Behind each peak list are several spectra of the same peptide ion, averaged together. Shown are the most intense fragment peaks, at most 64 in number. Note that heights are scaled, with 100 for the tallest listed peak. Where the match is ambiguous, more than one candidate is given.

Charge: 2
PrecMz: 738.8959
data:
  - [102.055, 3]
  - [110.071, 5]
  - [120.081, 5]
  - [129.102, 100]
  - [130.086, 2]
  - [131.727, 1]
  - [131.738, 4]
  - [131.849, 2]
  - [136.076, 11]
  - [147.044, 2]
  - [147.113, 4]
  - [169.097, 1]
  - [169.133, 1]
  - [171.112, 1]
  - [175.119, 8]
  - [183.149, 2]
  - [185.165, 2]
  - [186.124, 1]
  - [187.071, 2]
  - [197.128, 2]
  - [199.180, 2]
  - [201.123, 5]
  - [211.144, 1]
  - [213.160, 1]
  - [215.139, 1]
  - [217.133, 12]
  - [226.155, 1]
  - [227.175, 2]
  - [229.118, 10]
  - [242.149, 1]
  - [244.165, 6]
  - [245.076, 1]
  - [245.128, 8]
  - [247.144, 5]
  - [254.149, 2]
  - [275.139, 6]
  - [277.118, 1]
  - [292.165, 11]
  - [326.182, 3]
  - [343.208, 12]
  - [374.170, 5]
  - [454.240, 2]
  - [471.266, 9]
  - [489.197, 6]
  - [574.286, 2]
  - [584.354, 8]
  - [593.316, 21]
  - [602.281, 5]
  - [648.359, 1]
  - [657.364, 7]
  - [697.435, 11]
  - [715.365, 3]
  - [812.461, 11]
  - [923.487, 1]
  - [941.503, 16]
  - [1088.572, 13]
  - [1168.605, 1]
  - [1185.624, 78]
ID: YKPFEDLIQPAR 99%
Modified residues: none
Theoretical neutral mass: 1475.7773 Da
Backbone bonds with an ion: 10 of 11
From protein: Dipeptide-binding protein (dppA, P23847)
Protein positions: 464-475
Taxon: Escherichia coli
Order not fixed by the main ion series: P10-A11
Assignments: {"imm E": 102.06, "imm F": 120.08, "imm Y": 136.08, "internal PA": 169.10, "y1": 175.12, "internal LI-CO": 199.18, "internal DL-CO": 201.12, "internal PF-CO": 217.13, "internal KP": 226.16, "internal LI": 227.18, "internal DL": 229.12, "internal IQ": 242.15, "internal ED": 245.08, "internal PF": 245.13, "b2-NH3": 275.14, "internal FE": 277.12, "b2": 292.17, "y3-NH3": 326.18, "y3": 343.21, "internal PFE": 374.17, "y4-NH3": 454.24, "y4": 471.27, "internal PFED": 489.20, "y5": 584.35, "y10(2+)": 593.32, "internal PFEDL": 602.28, "y11-H2O(2+)": 648.36, "y11(2+)": 657.36, "y6": 697.44, "internal PFEDLI": 715.37, "y7": 812.46, "y8-H2O": 923.49, "y8": 941.50, "y9": 1088.57, "y10-NH3": 1168.61, "y10": 1185.62}

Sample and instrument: Biological source: Escherichia coli. Peptide fragmentation: HCD.